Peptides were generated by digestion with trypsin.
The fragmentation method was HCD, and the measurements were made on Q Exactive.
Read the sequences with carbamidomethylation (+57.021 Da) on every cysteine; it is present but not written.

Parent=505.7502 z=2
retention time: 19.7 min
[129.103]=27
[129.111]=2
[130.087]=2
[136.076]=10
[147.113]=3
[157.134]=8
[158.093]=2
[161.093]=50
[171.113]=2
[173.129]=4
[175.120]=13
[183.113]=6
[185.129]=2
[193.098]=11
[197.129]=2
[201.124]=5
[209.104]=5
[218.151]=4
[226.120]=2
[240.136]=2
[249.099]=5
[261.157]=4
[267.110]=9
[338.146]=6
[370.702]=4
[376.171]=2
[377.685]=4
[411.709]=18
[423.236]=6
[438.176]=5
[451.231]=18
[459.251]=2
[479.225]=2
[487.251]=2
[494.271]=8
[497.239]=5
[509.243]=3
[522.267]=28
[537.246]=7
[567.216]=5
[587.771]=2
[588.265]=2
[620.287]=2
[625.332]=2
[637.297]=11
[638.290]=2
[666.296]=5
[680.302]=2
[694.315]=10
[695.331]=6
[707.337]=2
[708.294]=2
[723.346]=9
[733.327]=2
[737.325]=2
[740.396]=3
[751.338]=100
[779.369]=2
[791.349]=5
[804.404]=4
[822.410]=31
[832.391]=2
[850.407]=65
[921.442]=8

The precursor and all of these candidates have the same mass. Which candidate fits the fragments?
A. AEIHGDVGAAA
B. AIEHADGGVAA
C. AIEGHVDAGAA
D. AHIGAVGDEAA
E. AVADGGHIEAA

B - AIEHADGGVAA.

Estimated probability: 0.99
Explained peaks:
a2: 157.134
y2: 161.093
int. VA: 171.113
b2: 185.129
int. HA: 209.104
int. EH-H2O: 249.099
int. EH: 267.110
int. EHA: 338.146
b8(2+): 376.171
a4: 423.236
b4: 451.231
a5: 494.271
precursor-NH3(2+): 497.239
b5: 522.267
b6: 637.297
b7: 694.315
a8: 723.346
b8-H2O: 733.327
b8: 751.338
a9: 822.410
b9-H2O: 832.391
b9: 850.407
b10: 921.442